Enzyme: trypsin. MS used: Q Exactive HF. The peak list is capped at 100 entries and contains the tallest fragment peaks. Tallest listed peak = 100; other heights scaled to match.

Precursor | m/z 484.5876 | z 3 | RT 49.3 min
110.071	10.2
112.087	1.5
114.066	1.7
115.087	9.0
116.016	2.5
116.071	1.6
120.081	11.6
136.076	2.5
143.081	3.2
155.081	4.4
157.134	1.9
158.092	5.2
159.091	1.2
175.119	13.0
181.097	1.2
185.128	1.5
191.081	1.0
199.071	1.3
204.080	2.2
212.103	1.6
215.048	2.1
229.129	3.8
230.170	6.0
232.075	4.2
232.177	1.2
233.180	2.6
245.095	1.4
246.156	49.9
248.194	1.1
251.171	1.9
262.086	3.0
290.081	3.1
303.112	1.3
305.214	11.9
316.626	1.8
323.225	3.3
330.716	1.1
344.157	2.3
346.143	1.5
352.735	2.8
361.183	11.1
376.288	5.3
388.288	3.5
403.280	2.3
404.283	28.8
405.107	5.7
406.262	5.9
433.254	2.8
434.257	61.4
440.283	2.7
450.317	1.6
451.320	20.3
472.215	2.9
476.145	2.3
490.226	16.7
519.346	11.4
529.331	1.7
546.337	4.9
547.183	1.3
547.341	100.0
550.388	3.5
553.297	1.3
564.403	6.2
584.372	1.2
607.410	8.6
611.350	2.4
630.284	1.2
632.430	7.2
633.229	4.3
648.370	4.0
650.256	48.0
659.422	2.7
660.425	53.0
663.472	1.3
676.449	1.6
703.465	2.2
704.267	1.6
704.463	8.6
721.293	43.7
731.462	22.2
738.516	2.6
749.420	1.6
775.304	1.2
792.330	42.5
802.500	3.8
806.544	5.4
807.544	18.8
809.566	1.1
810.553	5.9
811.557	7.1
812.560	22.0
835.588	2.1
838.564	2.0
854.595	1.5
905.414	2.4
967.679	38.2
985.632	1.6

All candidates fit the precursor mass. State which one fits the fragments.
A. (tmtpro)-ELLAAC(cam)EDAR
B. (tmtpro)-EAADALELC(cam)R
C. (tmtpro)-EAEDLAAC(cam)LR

The peptide is (tmtpro)-ELLAAC(cam)EDAR (A). Count of matched b and y ions: 14 for A, 2 for B and 2 for C.

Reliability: 99%
Assignments:
112.087	R-NH3 immonium
115.087	int(AA-CO)
143.081	int(AA)
157.134	int(LA-CO)
158.092	y1-NH3
175.119	y1
181.097	y3 2+
185.128	int(LA)
204.080	int(AC(cam)-CO)
229.129	y2-NH3
232.075	int(AC(cam))
246.156	y2
262.086	int(C(cam)E-CO)
290.081	int(C(cam)E)
303.112	int(AAC(cam))
305.214	intact tag
316.626	y5-H2O 2+
344.157	y3-NH3
361.183	y3
405.107	int(C(cam)ED)
406.262	a1
434.257	b1
472.215	y4-H2O
476.145	int(AC(cam)ED)
490.226	y4
519.346	a2
529.331	b2-H2O
547.341	b2
632.430	a3
633.229	y5-NH3
650.256	y5
660.425	b3
703.465	a4
704.267	y6-NH3
721.293	y6
731.462	b4
775.304	y7-NH3
792.330	y7
802.500	b5
905.414	y8